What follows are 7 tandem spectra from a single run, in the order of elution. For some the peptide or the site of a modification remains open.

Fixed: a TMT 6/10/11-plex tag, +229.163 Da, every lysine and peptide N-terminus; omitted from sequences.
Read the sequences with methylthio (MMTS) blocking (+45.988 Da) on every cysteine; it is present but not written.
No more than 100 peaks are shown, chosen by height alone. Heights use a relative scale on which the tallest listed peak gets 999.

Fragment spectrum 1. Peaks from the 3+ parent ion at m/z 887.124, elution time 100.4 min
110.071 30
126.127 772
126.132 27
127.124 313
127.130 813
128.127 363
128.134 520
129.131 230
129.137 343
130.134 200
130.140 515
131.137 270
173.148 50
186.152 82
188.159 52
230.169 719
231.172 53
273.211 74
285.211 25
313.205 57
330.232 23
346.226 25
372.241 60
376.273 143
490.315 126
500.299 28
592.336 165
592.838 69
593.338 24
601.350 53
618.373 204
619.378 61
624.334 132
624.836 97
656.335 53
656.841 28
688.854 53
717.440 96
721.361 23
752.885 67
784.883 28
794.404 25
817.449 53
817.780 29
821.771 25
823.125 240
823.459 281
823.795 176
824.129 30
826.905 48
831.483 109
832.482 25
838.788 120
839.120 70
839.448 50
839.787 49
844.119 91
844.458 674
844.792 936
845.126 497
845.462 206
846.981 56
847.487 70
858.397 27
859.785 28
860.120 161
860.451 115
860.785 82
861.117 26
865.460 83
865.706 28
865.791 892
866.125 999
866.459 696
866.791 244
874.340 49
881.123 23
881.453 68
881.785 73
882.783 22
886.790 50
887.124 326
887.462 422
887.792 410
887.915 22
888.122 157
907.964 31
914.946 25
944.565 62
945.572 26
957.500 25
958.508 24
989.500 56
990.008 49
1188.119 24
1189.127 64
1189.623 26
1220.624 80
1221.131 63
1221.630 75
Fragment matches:
  376.27 y1 +K
  490.32 y2 +N
  618.37 y3 +Q
  717.44 y4 +V
  831.48 y5 +N
  944.57 y6 +L
  656.34 b7++
  784.88 b9++ +EQ
  858.40 b10++ +M[Oxidation]
  914.95 b11++ +L
  601.35 y3-NH3
  865.79 precursor-CH4SO+++
  881.12 precursor-H2O+++
  881.45 precursor-NH3+++
  887.12 precursor+++
  230.17 intact tag
  126.13 reporter ion
  126.13 reporter ion
  127.12 reporter ion
  127.13 reporter ion
  128.13 reporter ion
  128.13 reporter ion
  129.13 reporter ion
  129.14 reporter ion
  130.13 reporter ion
  130.14 reporter ion
  131.14 reporter ion
  231.17 intact tag 13C
  619.38 y3 13C
  656.84 b7++ 13C
  832.48 y5 13C
  866.13 precursor-CH4SO+++ 13C
  866.46 precursor-CH4SO+++ 13C2
  866.79 precursor-CH4SO+++ 13C3
  881.79 precursor-NH3+++ 13C
  887.46 precursor+++ 13C
  887.79 precursor+++ 13C2
  888.12 precursor+++ 13C3
  945.57 y6 13C
Best match: M[Dioxidation]SMKEVDEQM[Oxidation]LNVQNK
Reliability: 65%
Could also be: MSM[Dioxidation]KEVDEQM[Oxidation]LNVQNK [20%]

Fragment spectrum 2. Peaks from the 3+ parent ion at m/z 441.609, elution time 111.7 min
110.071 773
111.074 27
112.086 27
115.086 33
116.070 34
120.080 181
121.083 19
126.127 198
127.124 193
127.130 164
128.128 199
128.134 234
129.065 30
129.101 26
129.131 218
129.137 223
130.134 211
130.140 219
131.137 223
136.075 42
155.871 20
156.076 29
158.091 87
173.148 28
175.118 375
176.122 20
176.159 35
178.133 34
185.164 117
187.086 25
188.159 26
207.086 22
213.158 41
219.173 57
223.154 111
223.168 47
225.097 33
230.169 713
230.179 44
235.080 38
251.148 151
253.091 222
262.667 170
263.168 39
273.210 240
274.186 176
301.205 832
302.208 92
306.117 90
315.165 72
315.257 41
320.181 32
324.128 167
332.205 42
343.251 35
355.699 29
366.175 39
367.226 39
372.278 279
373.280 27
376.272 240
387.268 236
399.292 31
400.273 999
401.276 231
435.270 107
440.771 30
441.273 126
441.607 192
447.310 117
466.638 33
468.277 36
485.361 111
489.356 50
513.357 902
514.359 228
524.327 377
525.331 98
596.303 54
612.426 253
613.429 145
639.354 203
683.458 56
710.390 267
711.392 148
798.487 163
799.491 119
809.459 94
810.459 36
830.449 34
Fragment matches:
  175.12 y1 +R
  274.19 y2 +V
  387.27 y3 +L
  524.33 y4 +H
  262.67 y4++
  639.35 y5 +D
  320.18 y5++
  710.39 y6 +A
  355.70 y6++
  809.46 y7 +V
  301.21 b1 +A
  400.27 b2 +V
  513.36 b3 +L
  612.43 b4 +V
  683.46 b5 +A
  798.49 b6 +D
  468.28 b7++ +H
  158.09 y1-NH3
  273.21 a1
  372.28 a2
  485.36 a3
  435.27 precursor-H2O+++
  441.27 precursor+++
  185.16 internal-VL-CO
  213.16 internal-VL
  223.15 internal-HL-CO
  225.10 internal-DH-CO
  251.15 internal-HL
  253.09 internal-DH
  324.13 internal-ADH
  366.18 internal-DHL
  110.07 immonium H
  112.09 immonium R-NH3
  230.17 intact tag
  126.13 reporter ion
  127.12 reporter ion
  127.13 reporter ion
  128.13 reporter ion
  128.13 reporter ion
  129.13 reporter ion
  129.14 reporter ion
  130.13 reporter ion
  130.14 reporter ion
  131.14 reporter ion
  111.07 immonium H 13C
  176.12 y1 13C
  263.17 y4++ 13C
  302.21 b1 13C
  373.28 a2 13C
  401.28 b2 13C
  441.61 precursor+++ 13C
  514.36 b3 13C
  525.33 y4 13C
  613.43 b4 13C
  711.39 y6 13C
  799.49 b6 13C
  810.46 y7 13C
Best match: AVLVADHLVR with an M+1 precursor
Reliability: 99%
Explained intensity: 88%

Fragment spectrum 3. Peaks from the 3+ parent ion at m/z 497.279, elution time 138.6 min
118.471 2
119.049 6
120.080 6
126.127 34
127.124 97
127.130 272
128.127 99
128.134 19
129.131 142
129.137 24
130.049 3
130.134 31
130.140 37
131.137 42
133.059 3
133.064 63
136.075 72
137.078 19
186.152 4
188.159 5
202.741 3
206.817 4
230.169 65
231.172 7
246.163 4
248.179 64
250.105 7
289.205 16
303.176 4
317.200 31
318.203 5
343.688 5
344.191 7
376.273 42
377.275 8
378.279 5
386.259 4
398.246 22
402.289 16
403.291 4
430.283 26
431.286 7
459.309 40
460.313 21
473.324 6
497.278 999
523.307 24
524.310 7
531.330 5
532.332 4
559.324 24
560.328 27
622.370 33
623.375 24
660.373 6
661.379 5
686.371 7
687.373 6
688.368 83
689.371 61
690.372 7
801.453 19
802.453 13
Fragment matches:
  376.27 y1 +K
  523.31 y2 +M[Oxidation]
  686.37 y3 +Y
  343.69 y3++
  317.20 b1 +S
  430.28 b2 +L
  559.32 b3 +E
  688.37 b4 +E
  801.45 b5 +I
  459.31 y2-CH4SO
  622.37 y3-CH4SO
  289.21 a1
  402.29 a2
  531.33 a3
  660.37 a4
  136.08 immonium Y
  230.17 intact tag
  126.13 reporter ion
  127.12 reporter ion
  127.13 reporter ion
  128.13 reporter ion
  128.13 reporter ion
  129.13 reporter ion
  129.14 reporter ion
  130.13 reporter ion
  130.14 reporter ion
  131.14 reporter ion
  137.08 immonium Y 13C
  231.17 intact tag 13C
  318.20 b1 13C
  344.19 y3++ 13C
  377.28 y1 13C
  403.29 a2 13C
  431.29 b2 13C
  460.31 y2-CH4SO 13C
  524.31 y2 13C
  532.33 a3 13C
  560.33 b3 13C
  623.38 y3-CH4SO 13C
  661.38 a4 13C
  687.37 y3 13C
  689.37 b4 13C
  690.37 b4 13C2
  802.45 b5 13C
Best match: SLEEIYM[Oxidation]K with an M+3 precursor
Reliability: 99%
Explained intensity: 56%

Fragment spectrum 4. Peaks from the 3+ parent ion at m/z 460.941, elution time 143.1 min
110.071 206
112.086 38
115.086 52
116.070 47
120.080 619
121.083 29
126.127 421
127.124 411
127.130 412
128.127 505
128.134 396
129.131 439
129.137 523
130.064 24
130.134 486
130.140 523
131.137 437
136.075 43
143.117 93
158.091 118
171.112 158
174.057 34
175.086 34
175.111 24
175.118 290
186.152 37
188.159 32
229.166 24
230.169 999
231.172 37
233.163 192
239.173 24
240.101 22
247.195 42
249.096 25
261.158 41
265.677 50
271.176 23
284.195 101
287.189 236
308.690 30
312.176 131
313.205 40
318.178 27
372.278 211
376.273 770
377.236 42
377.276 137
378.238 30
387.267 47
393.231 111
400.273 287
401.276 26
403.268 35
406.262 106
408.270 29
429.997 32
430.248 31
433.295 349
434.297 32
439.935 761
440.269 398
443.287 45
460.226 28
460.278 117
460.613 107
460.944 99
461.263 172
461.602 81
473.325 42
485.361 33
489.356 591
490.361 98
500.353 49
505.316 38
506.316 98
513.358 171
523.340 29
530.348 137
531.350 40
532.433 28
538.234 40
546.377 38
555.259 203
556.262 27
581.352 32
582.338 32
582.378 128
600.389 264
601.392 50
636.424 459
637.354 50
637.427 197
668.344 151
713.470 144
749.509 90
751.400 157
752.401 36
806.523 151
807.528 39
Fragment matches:
  376.27 y1 +K
  433.30 y2 +G
  530.35 y3 +P
  265.68 y3++
  393.23 b1 +Y
  506.32 b2 +L
  637.35 b3 +M
  751.40 b4 +N
  136.08 immonium Y
  230.17 intact tag
  126.13 reporter ion
  127.12 reporter ion
  127.13 reporter ion
  128.13 reporter ion
  128.13 reporter ion
  129.13 reporter ion
  129.14 reporter ion
  130.13 reporter ion
  130.14 reporter ion
  131.14 reporter ion
  231.17 intact tag 13C
  377.28 y1 13C
  434.30 y2 13C
  531.35 y3 13C
  752.40 b4 13C
Best match: YLMNVPGK with an M+1 precursor
Reliability: 99%
Explained intensity: 47%

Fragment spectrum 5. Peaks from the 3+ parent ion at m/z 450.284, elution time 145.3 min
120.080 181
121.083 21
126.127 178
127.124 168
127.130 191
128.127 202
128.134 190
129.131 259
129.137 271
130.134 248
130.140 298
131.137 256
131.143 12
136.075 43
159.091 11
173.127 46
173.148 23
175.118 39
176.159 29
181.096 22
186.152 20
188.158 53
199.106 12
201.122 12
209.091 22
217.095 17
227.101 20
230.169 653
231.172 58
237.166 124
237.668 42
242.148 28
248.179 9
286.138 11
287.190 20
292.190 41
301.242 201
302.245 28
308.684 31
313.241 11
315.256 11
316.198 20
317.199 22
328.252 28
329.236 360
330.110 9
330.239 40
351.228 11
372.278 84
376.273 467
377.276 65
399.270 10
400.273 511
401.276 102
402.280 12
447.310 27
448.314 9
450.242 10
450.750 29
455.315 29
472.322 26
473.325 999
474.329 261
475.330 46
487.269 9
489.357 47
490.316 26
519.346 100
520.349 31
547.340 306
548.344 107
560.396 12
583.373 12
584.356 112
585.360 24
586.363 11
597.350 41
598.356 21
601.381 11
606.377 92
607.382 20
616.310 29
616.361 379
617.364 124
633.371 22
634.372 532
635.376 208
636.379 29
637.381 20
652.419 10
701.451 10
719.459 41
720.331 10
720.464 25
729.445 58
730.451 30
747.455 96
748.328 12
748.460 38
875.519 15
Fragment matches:
  376.27 y1 +K
  473.33 y2 +P
  237.17 y2++
  601.38 y3 +Q
  329.24 b1 +V
  400.27 b2 +A
  547.34 b3 +F
  634.37 b4 +S
  747.46 b5 +L
  875.52 b6 +Q
  455.32 y2-H2O
  583.37 y3-H2O
  584.36 y3-NH3
  616.36 b4-H2O
  729.45 b5-H2O
  301.24 a1
  372.28 a2
  519.35 a3
  606.38 a4
  719.46 a5
  173.13 internal-SL-CO
  201.12 internal-SL
  242.15 internal-LQ
  120.08 immonium F
  230.17 intact tag
  126.13 reporter ion
  127.12 reporter ion
  127.13 reporter ion
  128.13 reporter ion
  128.13 reporter ion
  129.13 reporter ion
  129.14 reporter ion
  130.13 reporter ion
  130.14 reporter ion
  131.14 reporter ion
  131.14 reporter ion
  121.08 immonium F 13C
  231.17 intact tag 13C
  237.67 y2++ 13C
  302.25 a1 13C
  330.24 b1 13C
  377.28 y1 13C
  401.28 b2 13C
  402.28 b2 13C2
  474.33 y2 13C
  475.33 y2 13C2
  520.35 a3 13C
  548.34 b3 13C
  585.36 y3-NH3 13C
  586.36 y3-NH3 13C2
  607.38 a4 13C
  617.36 b4-H2O 13C
  635.38 b4 13C
  636.38 b4 13C2
  637.38 b4 13C3
  720.46 a5 13C
  730.45 b5-H2O 13C
  748.46 b5 13C
Best match: VAFSLQPK with an M+1 precursor
Reliability: 99%
Explained intensity: 91%

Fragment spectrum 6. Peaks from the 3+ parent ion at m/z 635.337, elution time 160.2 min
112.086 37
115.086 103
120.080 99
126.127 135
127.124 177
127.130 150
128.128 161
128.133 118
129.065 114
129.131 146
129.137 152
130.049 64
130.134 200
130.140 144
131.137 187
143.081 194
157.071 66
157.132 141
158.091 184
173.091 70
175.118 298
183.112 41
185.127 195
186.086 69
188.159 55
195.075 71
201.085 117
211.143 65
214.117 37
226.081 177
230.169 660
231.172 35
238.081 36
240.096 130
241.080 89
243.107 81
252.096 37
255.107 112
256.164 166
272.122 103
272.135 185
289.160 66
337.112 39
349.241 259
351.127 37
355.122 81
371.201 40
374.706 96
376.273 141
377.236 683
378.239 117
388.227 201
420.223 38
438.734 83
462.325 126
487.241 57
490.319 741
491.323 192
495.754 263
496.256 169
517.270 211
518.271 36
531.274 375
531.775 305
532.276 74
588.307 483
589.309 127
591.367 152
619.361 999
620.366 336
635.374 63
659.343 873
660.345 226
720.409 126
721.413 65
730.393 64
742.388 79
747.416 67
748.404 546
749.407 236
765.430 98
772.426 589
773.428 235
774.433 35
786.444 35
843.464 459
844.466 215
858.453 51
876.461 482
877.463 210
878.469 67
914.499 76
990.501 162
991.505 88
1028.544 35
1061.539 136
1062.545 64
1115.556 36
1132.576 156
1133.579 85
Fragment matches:
  175.12 y1 +R
  289.16 y2 +N
  388.23 y3 +V
  517.27 y4 +E
  588.31 y5 +A
  659.34 y6 +A
  772.43 y7 +L
  843.46 y8 +A
  914.50 y9 +A
  1028.54 y10 +N
  377.24 b1 +F
  490.32 b2 +L
  619.36 b3 +E
  748.40 b4 +Q[Deamidated]
  876.46 b5 +Q
  990.50 b6 +N
  1061.54 b7 +A
  1132.58 b8 +A
  158.09 y1-NH3
  272.14 y2-NH3
  371.20 y3-NH3
  730.39 b4-H2O
  858.45 b5-H2O
  1115.56 b8-NH3
  349.24 a1
  462.33 a2
  591.37 a3
  720.41 a4
  115.09 internal-AA-CO
  143.08 internal-AA
  157.13 internal-AL-CO
  173.09 internal-AE-CO
  185.13 internal-AL
  186.09 internal-NA
  201.09 internal-AE
  214.12 internal-VN
  243.11 internal-QN
  256.16 internal-AAL
  272.12 internal-AAE
  112.09 immonium R-NH3
  120.08 immonium F
  230.17 intact tag
  126.13 reporter ion
  127.12 reporter ion
  127.13 reporter ion
  128.13 reporter ion
  128.13 reporter ion
  129.13 reporter ion
  129.14 reporter ion
  130.13 reporter ion
  130.14 reporter ion
  131.14 reporter ion
  231.17 intact tag 13C
  378.24 b1 13C
  491.32 b2 13C
  518.27 y4 13C
  589.31 y5 13C
  620.37 b3 13C
  660.35 y6 13C
  721.41 a4 13C
  749.41 b4 13C
  773.43 y7 13C
  774.43 y7 13C2
  844.47 y8 13C
  877.46 b5 13C
  878.47 b5 13C2
  991.51 b6 13C
  1062.55 b7 13C
  1133.58 b8 13C
Best match: FLEQ[Deamidated]QNAALAAEVNR
Reliability: 98%
Explained intensity: 82%

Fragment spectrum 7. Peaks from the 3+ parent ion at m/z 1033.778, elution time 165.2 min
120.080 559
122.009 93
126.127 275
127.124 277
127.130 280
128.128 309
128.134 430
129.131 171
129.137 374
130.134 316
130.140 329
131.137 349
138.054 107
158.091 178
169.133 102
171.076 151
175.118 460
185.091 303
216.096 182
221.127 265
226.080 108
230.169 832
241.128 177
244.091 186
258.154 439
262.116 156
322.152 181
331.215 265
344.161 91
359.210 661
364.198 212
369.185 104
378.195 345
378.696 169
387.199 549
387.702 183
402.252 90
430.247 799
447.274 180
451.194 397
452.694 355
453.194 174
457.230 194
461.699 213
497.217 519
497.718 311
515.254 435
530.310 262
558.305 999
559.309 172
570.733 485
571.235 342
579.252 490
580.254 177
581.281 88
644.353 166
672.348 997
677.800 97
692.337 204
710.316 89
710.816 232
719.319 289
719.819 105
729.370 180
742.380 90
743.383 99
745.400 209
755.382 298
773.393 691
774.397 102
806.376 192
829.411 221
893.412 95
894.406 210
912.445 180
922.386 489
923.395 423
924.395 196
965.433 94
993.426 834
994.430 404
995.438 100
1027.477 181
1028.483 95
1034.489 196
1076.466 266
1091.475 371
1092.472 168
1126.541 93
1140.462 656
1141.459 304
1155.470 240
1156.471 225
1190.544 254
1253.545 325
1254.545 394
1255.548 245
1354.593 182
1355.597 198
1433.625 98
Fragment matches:
  175.12 y1 +R
  1155.47 y9
  1254.55 y10 +V
  359.21 b1 +E
  430.25 b2 +A
  558.31 b3 +Q
  672.35 b4 +N
  773.39 b5 +T
  922.39 b6 +C
  993.43 b7 +A
  1140.46 b8 +M[Oxidation]
  1253.55 b9 +L
  1354.59 b10 +T
  158.09 y1-NH3
  755.38 b5-H2O
  1076.47 b8-CH4SO
  331.22 a1
  402.25 a2
  530.31 a3
  644.35 a4
  745.40 a5
  965.43 a7
  216.10 internal-NT
  226.08 internal-NE-H2O
  244.09 internal-NE
  262.12 internal-FN
  120.08 immonium F
  230.17 intact tag
  126.13 reporter ion
  127.12 reporter ion
  127.13 reporter ion
  128.13 reporter ion
  128.13 reporter ion
  129.13 reporter ion
  129.14 reporter ion
  130.13 reporter ion
  130.14 reporter ion
  131.14 reporter ion
  559.31 b3 13C
  774.40 b5 13C
  923.40 b6 13C
  924.40 b6 13C2
  994.43 b7 13C
  995.44 b7 13C2
  1141.46 b8 13C
  1156.47 y9 13C
  1255.55 y10 13C
  1355.60 b10 13C
Best match: EAQNTCAM[Oxidation]LTTFNEVDM[Dioxidation]SNIQEMR
Reliability: 65%
Could also be: EAQNTCAM[Oxidation]LTTFNEVDMSNIQEM[Dioxidation]R [20%]

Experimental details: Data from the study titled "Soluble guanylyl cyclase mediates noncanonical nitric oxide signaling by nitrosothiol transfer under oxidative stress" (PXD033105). The study's record names Mus musculus and Rattus norvegicus. The study asks how soluble guanylyl cyclase (GC1) alpha subunit transfers nitrosothiols to other proteins (transnitrosation) under oxidative stress, including to oxidized thioredoxin 1 and RhoA. Cysteine S-nitrosation targets were identified by TMT-labelled quantitative proteomics with biotin-switch enrichment of modified peptides. Proteins were cut into peptides with trypsin. Acquisition instrument: Q Exactive HF.